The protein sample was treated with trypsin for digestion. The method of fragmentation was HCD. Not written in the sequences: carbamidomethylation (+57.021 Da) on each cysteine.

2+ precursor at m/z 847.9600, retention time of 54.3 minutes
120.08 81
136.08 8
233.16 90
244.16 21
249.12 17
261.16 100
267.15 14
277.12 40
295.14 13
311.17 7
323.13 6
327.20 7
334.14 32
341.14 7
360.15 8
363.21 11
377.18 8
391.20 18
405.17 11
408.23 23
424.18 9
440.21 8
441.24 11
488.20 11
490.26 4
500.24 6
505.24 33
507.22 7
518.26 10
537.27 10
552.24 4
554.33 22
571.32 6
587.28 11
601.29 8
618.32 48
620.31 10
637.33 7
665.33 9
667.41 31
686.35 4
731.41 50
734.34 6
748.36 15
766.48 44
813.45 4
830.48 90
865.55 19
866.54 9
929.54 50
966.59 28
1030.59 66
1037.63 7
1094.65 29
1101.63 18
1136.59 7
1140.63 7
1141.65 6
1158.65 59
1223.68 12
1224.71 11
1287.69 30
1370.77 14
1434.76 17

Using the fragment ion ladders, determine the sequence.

Given a precursor m/z of 847.9600 and a charge of 2+, the neutral mass equals 1693.905 Da.

y ladder, starting at 19.018 for water plus a proton, read from the C-terminus:
y2 244.16: +225.14 = a gap, perhaps K + P
y3 391.20: +147.04 = M(+15.99)
y4 505.24: +114.04 = N
y5 618.32: +113.08 = L/I
y6 731.41: +113.09 = L/I
y7 830.48: +99.07 = V
y8 929.54: +99.06 = V
y9 1030.59: +101.05 = T
y10 1101.63: +71.04 = A
y11 1158.65: +57.02 = G
y12 1287.69: +129.04 = E
y13 1434.76: +147.07 = F
Beyond the last y ion, up to the whole peptide (MH+): 260.15 = a gap, perhaps F + L/I

b ladder, read from the N-terminal end, beginning with a proton (1.007):
b2 261.16: +260.15 = a gap, perhaps F + L/I
b3 408.23: +147.07 = F
b4 537.27: +129.04 = E
b? 665.33: +128.06 = a gap, perhaps Q, or A + G

The steps fix [260.15 Da]FEGATVVLLNM[Oxidation][225.14 Da], where a mass stands for residues that they leave open. L is written for L/I.

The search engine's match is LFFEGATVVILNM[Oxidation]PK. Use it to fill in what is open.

260.15: LF, 260.152 by calculation
225.14: PK, 225.148 by calculation
The whole peptide comes to 1693.911 Da, against 1693.905 measured.

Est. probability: 0.99
Peak labels:
b2	261.16
a2	233.16
y7	830.48
Imm-F	120.08
y9	1030.59
y11	1158.65
y8	929.54
y6	731.41
y5	618.32
y7-CH4SO	766.48
internal-FE	277.12
y4	505.24
internal-FEG	334.14
y6-CH4SO	667.41
y12	1287.69
y11-CH4SO	1094.65
y9-CH4SO	966.59
b3	408.23
y5-CH4SO	554.33
y2	244.16
y8-CH4SO	865.55
y3	391.20
y10	1101.63
y13	1434.76
internal-FE-CO	249.12
b7-H2O	748.36
internal-FF-CO	267.15
internal-FF	295.14
y4-CH4SO	441.24
internal-FEGA	405.17
b4	537.27
b6	665.33
internal-FFE	424.18
y5-NH3	601.29
y11-H2O	1140.63
y10-CH4SO	1037.63
y3-CH4SO	327.20
a6	637.33
y11-NH3++	571.32
y7-NH3	813.45